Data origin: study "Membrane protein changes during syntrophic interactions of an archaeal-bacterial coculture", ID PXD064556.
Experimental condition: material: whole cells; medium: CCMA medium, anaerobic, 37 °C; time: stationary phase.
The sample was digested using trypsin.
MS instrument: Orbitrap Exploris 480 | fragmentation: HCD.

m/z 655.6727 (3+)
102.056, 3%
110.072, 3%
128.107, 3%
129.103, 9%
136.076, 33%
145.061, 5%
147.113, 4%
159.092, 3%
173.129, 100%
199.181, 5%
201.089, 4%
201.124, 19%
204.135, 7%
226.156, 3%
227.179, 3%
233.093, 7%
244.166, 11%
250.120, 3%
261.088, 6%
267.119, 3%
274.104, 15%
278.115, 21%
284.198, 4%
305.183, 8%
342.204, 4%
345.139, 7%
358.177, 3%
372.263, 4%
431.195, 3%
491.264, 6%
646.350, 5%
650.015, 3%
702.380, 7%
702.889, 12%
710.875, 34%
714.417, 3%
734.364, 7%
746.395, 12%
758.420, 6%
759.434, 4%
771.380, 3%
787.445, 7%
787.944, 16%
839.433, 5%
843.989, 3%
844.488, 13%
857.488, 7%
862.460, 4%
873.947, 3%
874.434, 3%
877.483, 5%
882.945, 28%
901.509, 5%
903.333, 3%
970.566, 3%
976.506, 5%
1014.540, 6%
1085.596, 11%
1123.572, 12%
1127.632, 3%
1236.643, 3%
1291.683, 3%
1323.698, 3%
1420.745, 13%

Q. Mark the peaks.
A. 147.11 y_1 | 204.14 y_2 | 305.18 y_3 | 491.26 y_4 | 734.36 y_6 | 862.46 y_7 | 976.51 y_8 | 1123.57 y_9 | 1323.70 y_11 | 1420.75 y_12 | 710.88 y_12 2+ | 746.40 y_13 2+ | 839.43 y_15 2+ | 882.95 y_16 2+ | 201.12 b_2 | 129.10 y_1-H2O | 874.43 y_16-NH3 2+ | 173.13 a_2 | 145.06 internal-SG | 201.09 internal-EA | 274.10 internal-SGE | 345.14 internal-SGEA | 102.06 imm E | 159.09 imm W

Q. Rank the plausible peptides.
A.
1) SISGEAPSIFNKGWWTGK - very strong, 99%
Another precursor seems to contribute: YNLGLLYLHYLNDKPK/3 at m/z 655.37, with 244.17 y_2 | 278.12 b_2 | 372.26 y_3 | 714.42 y_6 | 877.48 y_7 | 1014.54 y_8 | 1127.63 y_9